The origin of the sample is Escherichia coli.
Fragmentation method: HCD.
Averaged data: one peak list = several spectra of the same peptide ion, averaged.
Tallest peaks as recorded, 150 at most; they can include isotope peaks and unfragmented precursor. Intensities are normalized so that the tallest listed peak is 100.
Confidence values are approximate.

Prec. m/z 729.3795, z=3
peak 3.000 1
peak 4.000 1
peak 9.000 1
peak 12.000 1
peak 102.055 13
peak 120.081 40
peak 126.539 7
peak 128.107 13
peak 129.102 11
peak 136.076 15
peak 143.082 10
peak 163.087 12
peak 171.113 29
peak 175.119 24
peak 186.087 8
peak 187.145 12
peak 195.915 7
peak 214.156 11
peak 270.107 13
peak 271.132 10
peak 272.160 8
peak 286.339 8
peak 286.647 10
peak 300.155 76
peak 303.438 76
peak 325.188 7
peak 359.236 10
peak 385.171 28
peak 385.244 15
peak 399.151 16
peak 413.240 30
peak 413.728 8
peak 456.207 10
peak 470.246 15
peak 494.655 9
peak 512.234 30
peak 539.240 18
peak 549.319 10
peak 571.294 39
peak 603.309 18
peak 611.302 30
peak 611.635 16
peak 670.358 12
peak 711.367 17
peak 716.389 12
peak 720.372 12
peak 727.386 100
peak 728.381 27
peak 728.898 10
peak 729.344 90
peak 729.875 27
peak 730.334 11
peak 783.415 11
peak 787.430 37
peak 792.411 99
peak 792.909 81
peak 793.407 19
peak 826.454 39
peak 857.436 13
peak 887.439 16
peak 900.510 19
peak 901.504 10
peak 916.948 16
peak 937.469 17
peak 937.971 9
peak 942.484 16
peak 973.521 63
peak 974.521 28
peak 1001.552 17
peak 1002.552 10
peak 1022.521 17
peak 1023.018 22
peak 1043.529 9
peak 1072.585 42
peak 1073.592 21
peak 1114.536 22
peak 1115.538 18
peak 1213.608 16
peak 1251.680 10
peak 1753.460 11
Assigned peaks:
| m/z | ion |
|---|---|
| 102.055 | imm(E) |
| 120.081 | imm(F) |
| 171.113 | b2 |
| 175.119 | y1 |
| 270.107 | int PGD |
| 272.160 | a3 |
| 300.155 | b3 |
| 385.244 | a4 |
| 399.151 | int PGDE |
| 413.240 | b4 |
| 413.728 | y8++ |
| 470.246 | y4 |
| 512.234 | int PGDEI |
| 571.294 | y5 |
| 603.309 | b5 |
| 611.302 | int PGDEIV |
| 670.358 | y6 |
| 727.386 | y7 |
| 728.381 | y7 iso1 |
| 783.415 | y15-H2O++ |
| 792.411 | y15++ |
| 792.909 | y15++ iso1 |
| 793.407 | y15++ iso2 |
| 826.454 | y8 |
| 887.439 | y16++ |
| 973.521 | y9 |
| 974.521 | y9 iso1 |
| 1072.585 | y10 |
| 1073.592 | y10 iso1 |
| 1114.536 | b10 |
| 1115.538 | b10 iso1 |
| 1213.608 | b11 |
Sequences that fit:
1) IGELW(+3.99)PGDEIVFVGVTSAHR: 99%
Formula: C99H152N26O30
Calculated monoisotopic mass: 2185.1168 Da
Intensity explained: 58%
Cleavages seen: 12 of 19
Protein match: Molybdopterin synthase catalytic subunit (moaE, P30749)
Residues: 85-104
Protein's organism: Escherichia coli
Stretches of unproven order: I1-G2, P6-I10, S17-H19